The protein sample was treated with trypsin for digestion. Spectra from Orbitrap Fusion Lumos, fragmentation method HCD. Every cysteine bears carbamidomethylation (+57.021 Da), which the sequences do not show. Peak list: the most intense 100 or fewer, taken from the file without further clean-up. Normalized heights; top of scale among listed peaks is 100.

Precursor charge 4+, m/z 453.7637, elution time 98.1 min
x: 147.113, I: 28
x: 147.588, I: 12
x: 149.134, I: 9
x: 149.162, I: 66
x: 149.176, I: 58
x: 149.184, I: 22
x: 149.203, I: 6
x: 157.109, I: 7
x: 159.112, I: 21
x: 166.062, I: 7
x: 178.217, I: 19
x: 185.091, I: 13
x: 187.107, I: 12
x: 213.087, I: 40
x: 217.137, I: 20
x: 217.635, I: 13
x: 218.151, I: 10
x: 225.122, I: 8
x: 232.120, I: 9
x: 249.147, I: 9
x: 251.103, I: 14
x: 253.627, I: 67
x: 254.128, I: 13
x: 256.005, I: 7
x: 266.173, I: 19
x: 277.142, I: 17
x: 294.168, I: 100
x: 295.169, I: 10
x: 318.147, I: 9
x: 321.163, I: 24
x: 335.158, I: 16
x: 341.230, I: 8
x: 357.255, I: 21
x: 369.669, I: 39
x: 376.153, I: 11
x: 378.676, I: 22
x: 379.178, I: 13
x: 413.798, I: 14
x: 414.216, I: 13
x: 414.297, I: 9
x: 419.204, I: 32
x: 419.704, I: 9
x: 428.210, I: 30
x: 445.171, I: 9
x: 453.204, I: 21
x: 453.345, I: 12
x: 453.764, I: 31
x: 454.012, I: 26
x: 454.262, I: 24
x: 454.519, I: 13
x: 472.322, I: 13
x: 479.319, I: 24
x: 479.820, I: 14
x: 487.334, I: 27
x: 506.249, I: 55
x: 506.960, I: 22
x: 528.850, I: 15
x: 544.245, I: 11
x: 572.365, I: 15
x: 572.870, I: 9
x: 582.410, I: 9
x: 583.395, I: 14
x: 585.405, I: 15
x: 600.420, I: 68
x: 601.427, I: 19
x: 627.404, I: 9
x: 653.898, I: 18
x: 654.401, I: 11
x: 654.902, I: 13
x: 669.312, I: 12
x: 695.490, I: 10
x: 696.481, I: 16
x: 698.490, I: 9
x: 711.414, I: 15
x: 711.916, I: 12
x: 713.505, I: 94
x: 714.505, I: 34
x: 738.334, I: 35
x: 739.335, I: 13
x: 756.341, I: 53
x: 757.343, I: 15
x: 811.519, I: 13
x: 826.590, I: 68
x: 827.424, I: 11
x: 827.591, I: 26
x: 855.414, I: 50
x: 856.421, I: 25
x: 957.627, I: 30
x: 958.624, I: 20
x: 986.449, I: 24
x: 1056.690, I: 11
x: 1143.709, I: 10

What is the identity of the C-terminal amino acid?
Lysine, i.e. K.

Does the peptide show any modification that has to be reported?
None.

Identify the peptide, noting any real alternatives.
RHPDYSVMLLLRLAK
Chance of being right: 99%

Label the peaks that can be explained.
294.168 = b2, 713.505 = y6, 600.420 = y5, 826.590 = y7, 253.627 = b4++, 506.249 = b4, 756.341 = b6, 855.414 = b7, 213.087 = int PD, 369.669 = b6-H2O++, 738.334 = b6-H2O, 714.505 = y6 isotope, 419.204 = b7-H2O++, 453.764 = precursor++++, 957.627 = y8, 428.210 = b7++, 147.113 = y1, 487.334 = y4, 827.591 = y7 isotope, 454.012 = precursor++++ isotope, 856.421 = b7 isotope, 986.449 = b8, 479.319 = y8++, 454.262 = precursor++++ 2nd isotope, 378.676 = b6++, 506.960 = y13+++, 357.255 = y6++, 958.624 = y8 isotope, 266.173 = a2, 601.427 = y5 isotope, 653.898 = y11++, 277.142 = b2-NH3, 335.158 = b5++, 696.481 = y6-NH3, 572.365 = y10++, 757.343 = b6 isotope, 711.414 = y12++, 528.850 = y9++, 583.395 = y5-NH3, 251.103 = int YS, 479.820 = y8++ isotope, 413.798 = y7++, 254.128 = b4++ isotope, 654.902 = y11++ 2nd isotope, 739.335 = b6-H2O isotope, 185.091 = int PD-CO, 379.178 = b6++ isotope, 669.312 = b5, 711.916 = y12++ isotope, 187.107 = b3-H2O++, 147.588 = b2++, 654.401 = y11++ isotope, 1056.690 = y9, 376.153 = int PDY, 295.169 = b2 isotope, 218.151 = y2, 572.870 = y10++ isotope, 419.704 = b7-H2O++ isotope, 414.297 = y7++ isotope, 318.147 = int SVM, 341.230 = int RLA

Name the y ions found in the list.
y1, y2, y4, y5, y6, y7, y8, y9, y10, y11, y12 and y13.